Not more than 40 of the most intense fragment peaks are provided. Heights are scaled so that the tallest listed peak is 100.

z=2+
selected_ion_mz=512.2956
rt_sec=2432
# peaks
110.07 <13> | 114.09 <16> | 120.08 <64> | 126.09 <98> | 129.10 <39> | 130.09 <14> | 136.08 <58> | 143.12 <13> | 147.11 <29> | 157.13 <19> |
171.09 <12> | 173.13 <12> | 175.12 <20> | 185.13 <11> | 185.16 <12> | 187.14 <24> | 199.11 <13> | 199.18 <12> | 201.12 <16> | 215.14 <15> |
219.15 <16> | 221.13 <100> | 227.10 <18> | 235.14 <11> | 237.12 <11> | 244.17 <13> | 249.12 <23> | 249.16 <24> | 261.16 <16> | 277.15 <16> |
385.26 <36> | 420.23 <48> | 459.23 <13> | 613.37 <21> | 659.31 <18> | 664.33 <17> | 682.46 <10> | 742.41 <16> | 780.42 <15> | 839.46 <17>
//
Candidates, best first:
1) LAPELDPLR 0.99
Elemental formula: C46H78N12O14
Intensity explained: 19%
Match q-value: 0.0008
Observed mass: 1022.577 Da
Order taken from the database: L1-A2, L5-D6, P7-L8
What each peak is:
157.13	a2
175.12	y1
185.13	b2
385.26	y3
420.23	y7^2+
613.37	y5
742.41	y6
839.46	y7

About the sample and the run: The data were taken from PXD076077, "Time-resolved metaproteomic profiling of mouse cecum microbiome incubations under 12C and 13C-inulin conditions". The protein sample was treated with trypsin for digestion. The peptide ions were fragmented by HCD; the mass spectrometer was Orbitrap Fusion.